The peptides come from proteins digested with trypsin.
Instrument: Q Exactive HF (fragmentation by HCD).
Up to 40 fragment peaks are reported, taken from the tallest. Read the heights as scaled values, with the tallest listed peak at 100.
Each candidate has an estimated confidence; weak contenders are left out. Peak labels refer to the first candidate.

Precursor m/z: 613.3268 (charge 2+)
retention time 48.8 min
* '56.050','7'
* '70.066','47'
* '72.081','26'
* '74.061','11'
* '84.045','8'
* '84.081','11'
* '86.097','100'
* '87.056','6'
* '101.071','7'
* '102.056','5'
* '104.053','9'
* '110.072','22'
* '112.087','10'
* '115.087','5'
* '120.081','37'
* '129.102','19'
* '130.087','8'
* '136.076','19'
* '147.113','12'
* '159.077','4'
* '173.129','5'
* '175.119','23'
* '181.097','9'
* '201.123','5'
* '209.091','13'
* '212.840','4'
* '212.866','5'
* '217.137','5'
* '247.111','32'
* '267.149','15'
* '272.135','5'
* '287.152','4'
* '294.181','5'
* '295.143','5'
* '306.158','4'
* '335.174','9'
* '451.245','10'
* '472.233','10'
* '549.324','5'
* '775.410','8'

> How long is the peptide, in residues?
The peptide is 9 residues long.

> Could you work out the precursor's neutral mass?
The m/z less the proton mass (1.00728), all multiplied by 2, is 1224.639 Da.

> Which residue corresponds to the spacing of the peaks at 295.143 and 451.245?
Gap of 156.102 observed, consistent with residue mass 156.101 for arginine (R).

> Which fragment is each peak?
- 175.119: y1
- 775.410: y6
- 295.143: b2
- 451.245: b3
- 272.135: y2-NH3
- 267.149: a2
- 70.066: imm P
- 84.045: imm E-H2O
- 86.097: imm L/I
- 87.056: imm N
- 102.056: imm E
- 112.087: imm R-NH3
- 120.081: imm F

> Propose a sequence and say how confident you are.
FFRPEFLNR, probability 0.99

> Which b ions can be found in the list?
b2 and b3.

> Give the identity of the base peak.
For m/z 86.097, the assignment is imm L/I: the immonium ion of leucine or isoleucine.

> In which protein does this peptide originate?
ATP-binding subunit ClpA (ClpA) (FTRO_0080070, A0A3F3H4L1), residues 598 to 606.

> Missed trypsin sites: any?
Missed cleavages: none.